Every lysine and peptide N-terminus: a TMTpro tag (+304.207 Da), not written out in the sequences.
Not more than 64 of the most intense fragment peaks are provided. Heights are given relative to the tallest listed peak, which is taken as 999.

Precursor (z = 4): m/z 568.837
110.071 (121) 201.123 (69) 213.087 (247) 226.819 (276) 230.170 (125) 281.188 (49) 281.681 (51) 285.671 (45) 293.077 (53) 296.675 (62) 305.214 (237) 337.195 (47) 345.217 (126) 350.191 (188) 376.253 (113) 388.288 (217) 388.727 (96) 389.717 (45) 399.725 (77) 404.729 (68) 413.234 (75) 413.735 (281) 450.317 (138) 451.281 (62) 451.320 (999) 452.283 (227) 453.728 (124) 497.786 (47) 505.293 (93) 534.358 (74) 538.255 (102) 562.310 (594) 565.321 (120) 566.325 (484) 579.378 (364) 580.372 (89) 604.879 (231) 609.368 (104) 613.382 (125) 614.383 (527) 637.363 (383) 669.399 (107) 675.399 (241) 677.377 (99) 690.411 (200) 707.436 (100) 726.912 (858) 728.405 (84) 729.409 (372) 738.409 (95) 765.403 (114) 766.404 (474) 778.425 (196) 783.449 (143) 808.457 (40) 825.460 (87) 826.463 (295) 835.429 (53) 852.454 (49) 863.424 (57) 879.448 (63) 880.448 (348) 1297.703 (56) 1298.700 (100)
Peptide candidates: {"AEGITKEDLQQK": "firm, 99%"}
Elemental formula: C81[13C]21H173N19[15N]6O31; Calculated mass: 2271.3256 Da; Matched intensity: 39%; Bond coverage: 10 of 11; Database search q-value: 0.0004
Peaks accounted for: y2-NH3²⁺ 281.681, intact tag 305.214, b1 376.253, y1 451.320, b2 505.293, b3 562.310, y2 579.378, b6²⁺ 604.879, b7²⁺ 669.399, b4 675.399, internal KED 677.377, y3-NH3 690.411, y3 707.436, b8²⁺ 726.912, internal TKED 778.425, b9²⁺ 783.449

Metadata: The sample was digested using trypsin. Data acquired on Orbitrap Fusion Lumos.